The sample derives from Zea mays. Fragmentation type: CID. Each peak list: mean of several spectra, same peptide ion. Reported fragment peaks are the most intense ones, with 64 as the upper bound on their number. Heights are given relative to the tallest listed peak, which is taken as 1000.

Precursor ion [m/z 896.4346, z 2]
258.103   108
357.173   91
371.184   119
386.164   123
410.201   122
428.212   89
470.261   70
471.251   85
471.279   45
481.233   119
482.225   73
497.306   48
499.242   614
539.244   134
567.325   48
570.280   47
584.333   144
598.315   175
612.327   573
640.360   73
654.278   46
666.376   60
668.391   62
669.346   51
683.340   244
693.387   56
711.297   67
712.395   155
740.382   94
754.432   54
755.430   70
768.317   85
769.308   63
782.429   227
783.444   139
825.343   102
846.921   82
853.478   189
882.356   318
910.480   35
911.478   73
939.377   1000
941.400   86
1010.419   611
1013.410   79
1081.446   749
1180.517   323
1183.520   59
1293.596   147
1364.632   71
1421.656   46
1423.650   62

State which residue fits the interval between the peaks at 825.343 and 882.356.
gap=57.013; residue=glycine (G); residue mass=57.021

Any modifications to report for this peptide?
None to report.

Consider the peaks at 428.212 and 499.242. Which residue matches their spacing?
The observed gap, 71.030, agrees with the residue mass of alanine (A), 71.037.

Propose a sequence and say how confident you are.
DAALGALVAAGGGGGDGGSYR, 99%

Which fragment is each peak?
b3 258.103
b4 371.184
b5-H2O 410.201
b5 428.212
a6 471.251
b6-H2O 481.233
y4 482.225
b6 499.242
y5 539.244
a7 584.333
b7 612.327
y6 654.278
b8-H2O 693.387
y7 711.297
a9 754.432
y8 768.317
y8 13C 769.308
b9 782.429
b9 13C 783.444
y9 825.343
b10 853.478
y10 882.356
b11 910.480
y11 939.377
y12 1010.419
y13 1081.446
y14 1180.517
y15 1293.596
y16 1364.632
y17 1421.656

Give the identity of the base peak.
It is y11 at m/z 939.377: the last 11 residues (GGGGGDGGSYR), charge 1+.